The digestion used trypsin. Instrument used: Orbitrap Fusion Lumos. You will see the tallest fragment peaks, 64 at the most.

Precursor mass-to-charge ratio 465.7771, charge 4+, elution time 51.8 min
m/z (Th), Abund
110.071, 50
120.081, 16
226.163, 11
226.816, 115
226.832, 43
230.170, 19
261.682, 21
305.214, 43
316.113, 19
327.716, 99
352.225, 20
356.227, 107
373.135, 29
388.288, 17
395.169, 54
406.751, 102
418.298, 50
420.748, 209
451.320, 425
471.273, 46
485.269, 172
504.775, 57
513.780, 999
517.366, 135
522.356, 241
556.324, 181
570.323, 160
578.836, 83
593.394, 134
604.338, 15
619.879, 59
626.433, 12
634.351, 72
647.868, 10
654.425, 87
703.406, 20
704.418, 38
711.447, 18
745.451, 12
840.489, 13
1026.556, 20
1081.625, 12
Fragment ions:
451.320: y1 +K[TMTpro]
226.163: y1^2
522.356: y2 +A
261.682: y2^2
593.394: y3 +A
418.298: b1 +[TMTpro]-L
517.366: b2 +V
654.425: b3 +H
327.716: b3^2
711.447: b4 +G
356.227: b4^2
840.489: b5 +E
420.748: b5^2
485.269: b6^2 +E
1026.556: b7 +G
513.780: b7^2
570.323: b8^2 +L
634.351: b9^2 +Q
704.418: y4-NH3
504.775: b7-H2O^2
626.433: a3
316.113: internal GEE
373.135: internal GEEG
110.071: Imm-H
305.214: intact tag
Best hit: [TMTpro]-LVHGEEGLQAAK[TMTpro] (99%)
PTMs: a TMTpro tag on the N-terminus and a TMTpro tag on K12
Formula: C70[13C]14H140N18[15N]4O24
Calculated mass: 1859.0762 Da
Bond coverage: 11 of 11
Measured neutral mass: 1859.079 Da
Order taken from the database: none